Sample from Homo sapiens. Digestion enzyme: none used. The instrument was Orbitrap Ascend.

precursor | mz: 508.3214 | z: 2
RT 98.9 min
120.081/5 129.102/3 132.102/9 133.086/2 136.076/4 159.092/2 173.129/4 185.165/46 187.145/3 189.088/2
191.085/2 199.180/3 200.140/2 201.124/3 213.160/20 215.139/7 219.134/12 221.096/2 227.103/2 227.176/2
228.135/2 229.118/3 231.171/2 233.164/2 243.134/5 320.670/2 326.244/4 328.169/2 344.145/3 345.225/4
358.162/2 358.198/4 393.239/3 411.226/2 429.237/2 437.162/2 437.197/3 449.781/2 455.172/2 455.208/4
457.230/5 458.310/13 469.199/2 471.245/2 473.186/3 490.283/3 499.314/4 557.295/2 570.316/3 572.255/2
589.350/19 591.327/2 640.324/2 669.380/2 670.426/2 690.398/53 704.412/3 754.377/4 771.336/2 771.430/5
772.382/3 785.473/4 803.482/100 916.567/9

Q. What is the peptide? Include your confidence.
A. VLLTMIARV (confident)

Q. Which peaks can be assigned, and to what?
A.
y3 +ARV	345.225
y4 +I	458.310
y5 +M	589.350
y6 +T	690.398
y7 +L	803.482
y8 +L	916.567
b2 +VL	213.160
b3 +L	326.244
b8^2+	449.781
y7-H2O	785.473
y7-H2O^2+	393.239
a2	185.165
precursor-H2O^2+	499.314
int LT-CO	187.145
int LL-CO	199.180
int LT	215.139
int LL	227.176